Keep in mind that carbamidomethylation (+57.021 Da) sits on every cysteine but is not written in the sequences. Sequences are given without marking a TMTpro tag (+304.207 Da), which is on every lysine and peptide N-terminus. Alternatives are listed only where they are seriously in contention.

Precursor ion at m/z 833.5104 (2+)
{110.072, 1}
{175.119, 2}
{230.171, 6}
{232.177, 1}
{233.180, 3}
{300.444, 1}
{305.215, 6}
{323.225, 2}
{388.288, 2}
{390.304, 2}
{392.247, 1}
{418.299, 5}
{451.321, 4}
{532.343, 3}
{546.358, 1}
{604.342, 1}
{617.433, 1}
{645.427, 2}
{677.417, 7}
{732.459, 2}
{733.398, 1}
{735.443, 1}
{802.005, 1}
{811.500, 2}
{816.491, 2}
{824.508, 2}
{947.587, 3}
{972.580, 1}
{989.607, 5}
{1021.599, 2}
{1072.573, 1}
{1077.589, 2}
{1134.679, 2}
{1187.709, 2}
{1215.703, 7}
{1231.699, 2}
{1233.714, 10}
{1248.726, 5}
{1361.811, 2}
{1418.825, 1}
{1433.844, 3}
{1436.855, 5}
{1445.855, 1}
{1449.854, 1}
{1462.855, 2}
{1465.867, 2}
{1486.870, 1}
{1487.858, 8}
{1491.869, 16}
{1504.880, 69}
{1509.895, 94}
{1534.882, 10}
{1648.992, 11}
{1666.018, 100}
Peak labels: y1+ = 451.321, y3+ = 677.417, y6+ = 1021.599, y7+ = 1134.679, y8+ = 1248.726, b1+ = 418.299, b2+ = 532.343, b3+ = 645.427, b4+ = 732.459, b6+ = 989.607, b8+ = 1215.703, y8-NH3+ = 1231.699, b6-NH3+ = 972.580, a1+ = 390.304, a3+ = 617.433, a8+ = 1187.709, p-H2O++ = 824.508, p+ = 1666.018, tag ion = 305.215
Candidates:
1. LNLSTRPEK	probable
Mods: only the fixed ones | Elemental formula: C61[13C]14H130N16[15N]4O21 | Mass error: -0.5 ppm | Share of listed intensity explained: 37% | Backbone bonds with an ion: 6 of 8 | Protein match: Threonine--tRNA ligase 1, cytoplasmic (TARS1, P26639) | Residues: 496-504 | Protein's organism: Homo sapiens | Precursor neutral mass: 1665.006 Da | Order not fixed by the main ion series: T5-R6, P7-E8

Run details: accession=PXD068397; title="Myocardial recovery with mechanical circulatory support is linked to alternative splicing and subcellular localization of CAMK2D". Species of origin: Homo sapiens. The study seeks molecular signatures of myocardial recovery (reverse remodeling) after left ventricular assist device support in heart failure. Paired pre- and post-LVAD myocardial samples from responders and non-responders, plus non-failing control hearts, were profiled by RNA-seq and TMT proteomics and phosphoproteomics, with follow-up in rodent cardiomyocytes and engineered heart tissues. Cleavage enzyme: trypsin. Data were collected on Q Exactive HF-X. Multiply charged fragments may be listed at their singly charged m/z, since the data were charge-deconvoluted.